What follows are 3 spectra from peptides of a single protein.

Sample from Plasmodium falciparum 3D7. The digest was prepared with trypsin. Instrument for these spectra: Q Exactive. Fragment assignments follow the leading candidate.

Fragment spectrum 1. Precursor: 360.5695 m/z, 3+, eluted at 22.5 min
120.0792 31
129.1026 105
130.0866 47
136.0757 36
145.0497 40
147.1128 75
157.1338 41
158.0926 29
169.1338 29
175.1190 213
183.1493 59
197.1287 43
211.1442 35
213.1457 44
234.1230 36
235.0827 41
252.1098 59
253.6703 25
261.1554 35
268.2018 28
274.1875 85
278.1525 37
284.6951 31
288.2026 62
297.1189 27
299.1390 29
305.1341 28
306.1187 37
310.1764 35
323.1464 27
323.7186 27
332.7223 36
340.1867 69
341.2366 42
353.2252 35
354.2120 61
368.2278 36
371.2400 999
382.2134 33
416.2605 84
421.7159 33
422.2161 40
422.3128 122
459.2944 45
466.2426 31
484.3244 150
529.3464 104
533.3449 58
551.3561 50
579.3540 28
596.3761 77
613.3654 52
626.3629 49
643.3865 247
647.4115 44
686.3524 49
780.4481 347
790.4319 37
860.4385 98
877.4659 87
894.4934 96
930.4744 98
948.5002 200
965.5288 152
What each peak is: 371.2400 y3; 175.1190 y1; 484.3244 y4; 129.1026 b2++; 274.1875 y2; 596.3761 b5; 340.1867 int. PIE; 354.2120 y3-NH3; 613.3654 y5; 158.0926 y1-NH3; 579.3540 b5-NH3
Ranking:
#1 KKPIELPVR | almost certain
Likely interfering peptide: LANHNLQLR, charge 3, m/z 360.21; its peaks: 288.2026 y2; 416.2605 y3; 529.3464 y4; 643.3865 y5; 780.4481 y6; 894.4934 y7; 965.5288 y8

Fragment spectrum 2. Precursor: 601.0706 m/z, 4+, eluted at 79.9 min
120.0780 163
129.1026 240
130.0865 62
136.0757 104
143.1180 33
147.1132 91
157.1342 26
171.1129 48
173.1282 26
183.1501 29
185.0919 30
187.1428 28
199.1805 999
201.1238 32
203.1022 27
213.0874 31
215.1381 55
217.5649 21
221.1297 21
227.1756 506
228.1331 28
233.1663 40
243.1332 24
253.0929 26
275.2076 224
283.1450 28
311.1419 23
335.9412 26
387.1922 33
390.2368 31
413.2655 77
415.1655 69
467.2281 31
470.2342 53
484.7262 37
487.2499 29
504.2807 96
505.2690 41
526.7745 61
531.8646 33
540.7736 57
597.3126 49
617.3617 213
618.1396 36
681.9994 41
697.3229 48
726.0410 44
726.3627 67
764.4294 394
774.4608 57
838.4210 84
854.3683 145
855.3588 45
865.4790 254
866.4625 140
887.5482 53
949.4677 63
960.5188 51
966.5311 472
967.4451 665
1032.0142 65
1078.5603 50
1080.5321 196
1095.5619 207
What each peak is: 199.1805 a2; 227.1756 b2; 966.5311 y8; 764.4294 y6; 865.4790 y7; 129.1026 y1-H2O; 275.2076 y2; 617.3617 y5; 1095.5619 y9; 120.0780 immonium F; 504.2807 y4; 147.1132 y1; 838.4210 y14++; 130.0865 y1-NH3; 215.1381 int. TL; 960.5188 b9-H2O; 597.3126 b11++; 171.1129 int. LG; 143.1180 int. LG-CO; 467.2281 int. DTLH; 390.2368 y3; 185.0919 int. TT-H2O; 487.2499 y4-NH3; 187.1428 int. TL-CO; 228.1331 int. NI; 203.1022 int. TT; 253.0929 int. HD; 243.1332 int. IE
Ranking:
#1 ILLGDTLHDTNIETTFLNDKK | almost certain

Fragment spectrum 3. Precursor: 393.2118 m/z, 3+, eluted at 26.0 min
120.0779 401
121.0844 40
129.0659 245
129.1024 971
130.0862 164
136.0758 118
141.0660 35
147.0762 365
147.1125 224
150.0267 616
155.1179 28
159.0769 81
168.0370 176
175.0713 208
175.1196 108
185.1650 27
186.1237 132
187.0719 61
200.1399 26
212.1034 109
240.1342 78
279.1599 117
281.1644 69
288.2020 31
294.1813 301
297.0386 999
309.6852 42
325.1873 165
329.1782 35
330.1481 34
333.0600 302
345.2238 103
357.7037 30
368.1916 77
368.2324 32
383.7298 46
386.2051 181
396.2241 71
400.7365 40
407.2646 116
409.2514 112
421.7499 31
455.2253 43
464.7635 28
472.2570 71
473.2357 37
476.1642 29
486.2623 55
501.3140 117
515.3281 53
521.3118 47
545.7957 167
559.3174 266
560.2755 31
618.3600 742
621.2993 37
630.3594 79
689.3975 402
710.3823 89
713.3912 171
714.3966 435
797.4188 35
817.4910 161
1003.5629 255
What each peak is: 129.1024 y1-H2O; 618.3600 y5; 689.3975 y6; 120.0779 immonium F; 147.0762 a2; 294.1813 y2; 1003.5629 y9; 147.1125 y1; 175.0713 b2; 386.2051 int. GEKA; 545.7957 y10++; 325.1873 int. PNI; 130.0862 y1-NH3; 817.4910 y7; 407.2646 y3; 409.2514 y7++; 396.2241 int. APNI; 472.2570 int. PNIF; 521.3118 y4; 309.6852 y5++; 400.7365 y7-NH3++; 560.2755 b6; 464.7635 y8-H2O++
Ranking:
#1 SSGEKAPNIFK | almost certain

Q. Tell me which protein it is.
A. Transmembrane 9 superfamily member (PF3D7_1021400, A0A143ZZU2).

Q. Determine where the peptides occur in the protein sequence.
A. SSGEKAPNIFK (70-80), ILLGDTLHDTNIETTFLNDKK (81-101), KKPIELPVR (451-459).

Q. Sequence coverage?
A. They cover 7% of the protein, 41 of its 619 residues.